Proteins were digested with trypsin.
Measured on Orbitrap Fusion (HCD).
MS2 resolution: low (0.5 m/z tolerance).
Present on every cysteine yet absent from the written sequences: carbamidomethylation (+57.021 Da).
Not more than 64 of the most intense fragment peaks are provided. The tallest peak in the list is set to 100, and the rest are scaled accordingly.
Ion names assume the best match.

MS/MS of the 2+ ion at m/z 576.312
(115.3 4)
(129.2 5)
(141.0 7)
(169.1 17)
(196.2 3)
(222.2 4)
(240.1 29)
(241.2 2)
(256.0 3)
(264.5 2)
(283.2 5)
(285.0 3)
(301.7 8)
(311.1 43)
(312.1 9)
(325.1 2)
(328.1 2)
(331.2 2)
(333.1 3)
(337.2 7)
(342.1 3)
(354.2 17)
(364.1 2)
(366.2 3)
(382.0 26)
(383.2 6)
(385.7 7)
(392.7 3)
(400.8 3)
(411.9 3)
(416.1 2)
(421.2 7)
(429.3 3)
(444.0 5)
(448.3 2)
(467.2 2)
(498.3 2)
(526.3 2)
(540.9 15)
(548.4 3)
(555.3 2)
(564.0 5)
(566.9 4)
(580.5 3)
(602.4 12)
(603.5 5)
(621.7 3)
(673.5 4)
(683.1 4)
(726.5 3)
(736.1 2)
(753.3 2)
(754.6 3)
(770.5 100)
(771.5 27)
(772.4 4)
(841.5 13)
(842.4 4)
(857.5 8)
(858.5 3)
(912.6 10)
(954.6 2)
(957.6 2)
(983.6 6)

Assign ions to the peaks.
y6 602.4, y7 673.5, y8 770.5, y9 841.5, y10 912.6, y11 983.6, y12²⁺ 540.9, b2 169.1, b3 240.1, b4 311.1, b5 382.0, b3-H2O 222.2, a4 283.2, a5 354.2, y6+i 603.5, y8+i 771.5, y9+i 842.4

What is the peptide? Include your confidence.
APAAAPAPTTAGR (prob. 99%)

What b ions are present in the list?
b2, b3, b4 and b5.

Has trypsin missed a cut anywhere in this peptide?
Zero missed sites.